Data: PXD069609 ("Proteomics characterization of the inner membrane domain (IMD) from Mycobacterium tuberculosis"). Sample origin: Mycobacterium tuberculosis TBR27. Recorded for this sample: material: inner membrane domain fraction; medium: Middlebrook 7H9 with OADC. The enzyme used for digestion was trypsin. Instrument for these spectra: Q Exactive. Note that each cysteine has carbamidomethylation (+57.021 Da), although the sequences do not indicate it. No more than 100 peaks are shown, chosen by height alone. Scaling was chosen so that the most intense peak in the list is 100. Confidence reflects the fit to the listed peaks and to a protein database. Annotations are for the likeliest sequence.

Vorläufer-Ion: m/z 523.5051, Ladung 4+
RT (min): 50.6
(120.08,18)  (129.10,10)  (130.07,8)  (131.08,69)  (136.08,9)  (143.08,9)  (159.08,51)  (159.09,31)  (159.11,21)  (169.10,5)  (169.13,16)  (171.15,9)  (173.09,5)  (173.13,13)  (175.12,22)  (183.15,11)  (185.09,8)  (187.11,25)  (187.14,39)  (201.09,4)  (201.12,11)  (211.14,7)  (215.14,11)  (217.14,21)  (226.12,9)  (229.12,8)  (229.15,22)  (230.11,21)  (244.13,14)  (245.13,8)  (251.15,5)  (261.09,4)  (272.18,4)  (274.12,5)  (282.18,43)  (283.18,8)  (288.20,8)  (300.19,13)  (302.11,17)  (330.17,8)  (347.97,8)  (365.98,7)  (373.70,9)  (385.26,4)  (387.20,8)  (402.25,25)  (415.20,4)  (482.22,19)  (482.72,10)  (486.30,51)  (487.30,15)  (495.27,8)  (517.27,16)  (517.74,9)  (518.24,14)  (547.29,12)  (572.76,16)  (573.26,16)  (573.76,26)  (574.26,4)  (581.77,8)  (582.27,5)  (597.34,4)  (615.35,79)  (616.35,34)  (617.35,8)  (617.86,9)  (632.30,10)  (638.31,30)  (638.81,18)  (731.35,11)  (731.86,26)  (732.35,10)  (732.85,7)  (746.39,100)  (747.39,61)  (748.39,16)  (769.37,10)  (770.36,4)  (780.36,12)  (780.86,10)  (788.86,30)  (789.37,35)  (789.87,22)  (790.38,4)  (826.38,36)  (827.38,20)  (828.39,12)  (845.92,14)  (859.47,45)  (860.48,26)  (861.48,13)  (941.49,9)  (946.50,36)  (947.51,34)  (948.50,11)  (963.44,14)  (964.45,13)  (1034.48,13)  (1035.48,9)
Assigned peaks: 175.12: y1, 402.25: y3, 517.27: y4, 632.30: y5, 769.37: y6, 826.38: y7, 963.44: y8, 482.22: y8++, 1034.48: y9, 517.74: y9++, 581.77: y10++, 638.31: y11++, 731.35: y12++, 788.86: y13++, 159.08: b2, 230.11: b3, 572.76: y10-H2O++, 573.26: y10-NH3++, 780.36: y13-NH3++, 131.08: a2, 226.12: internal AAT-H2O, 244.13: internal AAT, 330.17: internal TLD, 415.20: internal LDW, 159.09: imm. W, 482.72: y8++ M+1, 582.27: y10++ M+1, 638.81: y11++ M+1, 770.36: y6 M+1, 780.86: y13-NH3++ M+1, 789.37: y13++ M+1, 789.87: y13++ M+2, 790.38: y13++ M+3, 827.38: y7 M+1, 828.39: y7 M+2, 964.45: y8 M+1, 1035.48: y9 M+1
Best match: SAAATLDWLQAHGHDDQVR - very strong, 99%
Calculated mass: 2089.9930 Da
Share of listed intensity explained: 37%
Bonds covered: 14 of 18
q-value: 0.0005
Measured neutral mass: 2089.991 Da
Order not fixed by the main ion series: S1-A2, A4-L6, Q17-V18